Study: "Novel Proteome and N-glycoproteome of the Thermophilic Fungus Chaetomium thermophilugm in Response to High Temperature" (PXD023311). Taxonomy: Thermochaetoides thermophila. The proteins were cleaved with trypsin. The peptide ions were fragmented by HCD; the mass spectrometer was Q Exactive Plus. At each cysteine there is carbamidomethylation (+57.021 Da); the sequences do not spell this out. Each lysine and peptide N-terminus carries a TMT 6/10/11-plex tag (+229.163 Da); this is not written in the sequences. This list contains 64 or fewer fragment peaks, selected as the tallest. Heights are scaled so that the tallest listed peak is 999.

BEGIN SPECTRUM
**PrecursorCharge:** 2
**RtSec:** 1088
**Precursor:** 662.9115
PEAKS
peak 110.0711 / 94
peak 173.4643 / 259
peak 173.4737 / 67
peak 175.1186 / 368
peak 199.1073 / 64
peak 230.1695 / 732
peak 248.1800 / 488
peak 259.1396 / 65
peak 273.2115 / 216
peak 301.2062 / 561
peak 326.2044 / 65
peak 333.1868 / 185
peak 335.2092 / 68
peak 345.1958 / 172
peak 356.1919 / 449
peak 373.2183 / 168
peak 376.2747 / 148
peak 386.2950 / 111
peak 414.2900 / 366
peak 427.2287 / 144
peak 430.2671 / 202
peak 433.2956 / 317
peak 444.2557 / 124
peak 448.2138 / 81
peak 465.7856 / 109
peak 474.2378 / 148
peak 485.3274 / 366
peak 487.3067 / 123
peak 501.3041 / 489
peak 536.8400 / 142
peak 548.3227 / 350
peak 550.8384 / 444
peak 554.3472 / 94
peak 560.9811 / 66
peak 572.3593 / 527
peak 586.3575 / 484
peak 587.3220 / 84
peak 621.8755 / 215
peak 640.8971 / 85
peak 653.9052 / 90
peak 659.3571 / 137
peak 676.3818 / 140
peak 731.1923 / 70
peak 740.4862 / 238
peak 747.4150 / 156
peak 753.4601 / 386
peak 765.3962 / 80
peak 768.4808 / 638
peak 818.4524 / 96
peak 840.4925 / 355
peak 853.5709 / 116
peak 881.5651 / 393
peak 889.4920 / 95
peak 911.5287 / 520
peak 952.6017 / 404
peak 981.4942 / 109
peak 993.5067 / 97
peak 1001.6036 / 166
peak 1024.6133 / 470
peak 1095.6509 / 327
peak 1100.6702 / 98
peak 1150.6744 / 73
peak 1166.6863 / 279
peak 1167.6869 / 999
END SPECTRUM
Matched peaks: 175.1186: y1 +R, 373.2183: y3 +PT, 444.2557: y4 +A, 753.4601: y7 +PVI, 840.4925: y8 +S, 911.5287: y9 +A, 1024.6133: y10 +L, 301.2062: b1 +A, 414.2900: b2 +L, 485.3274: b3 +A, 572.3593: b4 +S, 768.4808: b6 +PV, 881.5651: b7 +I, 952.6017: b8 +A, 259.1396: y2-NH3, 356.1919: y3-NH3, 427.2287: y4-NH3, 554.3472: b4-H2O, 273.2115: a1, 386.2950: a2, 740.4862: a6, 853.5709: a7, 653.9052: precursor-H2O++, 199.1073: int(PT), 230.1695: tag ion
Best match: ALASPVIAPTR
Estimated probability: 99%
Also possible: none in contention
Chemical formula: C57[13C]4H106N15[15N]O16; Monoisotopic mass: 1323.8077 Da; Share of listed intensity explained: 50%; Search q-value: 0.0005; From protein: Zn(2)-C6 fungal-type domain-containing protein (CTHT_0015780, G0S229); Organism: Chaetomium thermophilum; Observed mass: 1323.808 Da